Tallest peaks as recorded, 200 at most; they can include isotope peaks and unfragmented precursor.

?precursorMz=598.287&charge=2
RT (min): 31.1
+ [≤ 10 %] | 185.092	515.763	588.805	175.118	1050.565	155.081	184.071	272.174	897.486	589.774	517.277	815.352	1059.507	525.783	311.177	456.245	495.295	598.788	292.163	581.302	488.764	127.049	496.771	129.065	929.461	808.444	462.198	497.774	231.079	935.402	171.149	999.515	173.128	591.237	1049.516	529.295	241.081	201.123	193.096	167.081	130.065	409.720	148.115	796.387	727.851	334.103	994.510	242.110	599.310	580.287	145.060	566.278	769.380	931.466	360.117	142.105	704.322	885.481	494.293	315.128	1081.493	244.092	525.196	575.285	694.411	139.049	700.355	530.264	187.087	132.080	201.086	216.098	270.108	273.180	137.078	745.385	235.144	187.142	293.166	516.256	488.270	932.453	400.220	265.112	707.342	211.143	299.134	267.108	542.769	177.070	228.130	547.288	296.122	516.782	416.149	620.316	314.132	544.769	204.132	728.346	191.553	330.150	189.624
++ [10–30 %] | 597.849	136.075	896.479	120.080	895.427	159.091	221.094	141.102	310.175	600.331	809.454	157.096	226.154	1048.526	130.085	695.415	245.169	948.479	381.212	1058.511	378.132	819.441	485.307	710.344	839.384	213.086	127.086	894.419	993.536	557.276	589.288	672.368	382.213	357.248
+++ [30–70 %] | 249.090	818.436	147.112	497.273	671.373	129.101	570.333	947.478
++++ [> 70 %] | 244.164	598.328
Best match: M(+15.99)TEFADQLPK, probability 99%
Bonds covered: 9 of 9 | From protein: Heat shock protein hsp-6 (hsp-6, P11141) | Protein positions: 575-584 | Measured neutral mass: 1194.559 Da
Identified fragments: immonium F at 120.080 | y1-H2O at 129.101 | y1-NH3 at 130.085 | y1 at 147.112 | y1+i at 148.115 | b2-CH4SO at 185.092 | int. LP at 211.143 | int. DQ-CO at 216.098 | a2 at 221.094 | y2-H2O at 226.154 | b2-H2O at 231.079 | int. DQ at 244.092 | y2 at 244.164 | y2+i at 245.169 | b2 at 249.090 | b3-CH4SO at 314.132 | int. ADQ at 315.128 | y3 at 357.248 | b3-H2O at 360.117 | b3 at 378.132 | y7(2+) at 409.720 | int. FADQ at 462.198 | y4 at 485.307 | y9-H2O(2+) at 515.763 | y9-NH3(2+) at 516.256 | b4 at 525.196 | precursor-NH3(2+) at 589.774 | y5 at 600.331 | y6 at 671.373 | y7 at 818.436 | y7+i at 819.441 | y8-H2O at 929.461 | y8 at 947.478 | y8+i at 948.479 | y9 at 1048.526

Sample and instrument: The sample originates from Caenorhabditis elegans. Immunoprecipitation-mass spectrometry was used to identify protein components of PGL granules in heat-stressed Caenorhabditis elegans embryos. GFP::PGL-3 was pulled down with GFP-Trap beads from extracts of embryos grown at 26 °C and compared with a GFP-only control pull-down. Conditions of this sample: material: embryos; treatment: heat stress (26 °C); extract: GFP-Trap immunoprecipitation. The proteins had been digested by trypsin. The fragmentation method was HCD, and the measurements were made on Orbitrap Exploris 480.